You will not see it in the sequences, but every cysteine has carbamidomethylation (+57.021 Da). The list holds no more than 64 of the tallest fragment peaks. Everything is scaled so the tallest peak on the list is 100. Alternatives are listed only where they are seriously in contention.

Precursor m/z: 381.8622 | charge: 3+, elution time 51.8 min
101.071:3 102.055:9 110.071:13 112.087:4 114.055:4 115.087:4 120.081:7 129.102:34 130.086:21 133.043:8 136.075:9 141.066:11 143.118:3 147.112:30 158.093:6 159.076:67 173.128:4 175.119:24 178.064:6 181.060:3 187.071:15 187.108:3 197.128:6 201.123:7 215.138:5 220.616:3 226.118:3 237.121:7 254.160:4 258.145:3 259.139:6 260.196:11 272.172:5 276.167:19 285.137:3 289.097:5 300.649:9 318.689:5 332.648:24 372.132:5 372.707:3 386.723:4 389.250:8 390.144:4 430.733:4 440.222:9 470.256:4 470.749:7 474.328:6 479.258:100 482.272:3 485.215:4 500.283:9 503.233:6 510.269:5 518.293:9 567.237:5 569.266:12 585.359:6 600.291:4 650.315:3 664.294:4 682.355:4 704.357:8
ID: DAPRADEITR
Chance of being right: 99%
Modifications: none
Formula: C46H78N16O18
Precursor error: -2.8 ppm
Backbone bonds with an ion: 7 of 9
Protein's organism: Homo sapiens
Observed mass: 1142.565 Da
Ions assigned:
mz,ion
175.119,y1
276.167,y2
389.250,y3
518.293,y4
704.357,y6
430.733,y7++
479.258,y8++
187.071,b2
440.222,b4
220.616,b4++
158.093,y1-NH3
259.139,y2-NH3
500.283,y4-H2O
470.256,y8-H2O++
470.749,y8-NH3++
159.076,a2
197.128,int IT-H2O
215.138,int IT
254.160,int PR
569.266,int PRADE
682.355,int PRADEI
102.055,immonium E
112.087,immonium R-NH3

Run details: The analysed material came from Homo sapiens. Experimental condition: material: cell line; strain: TYKNUCP. The proteins were cleaved with trypsin. The fragmentation method was HCD.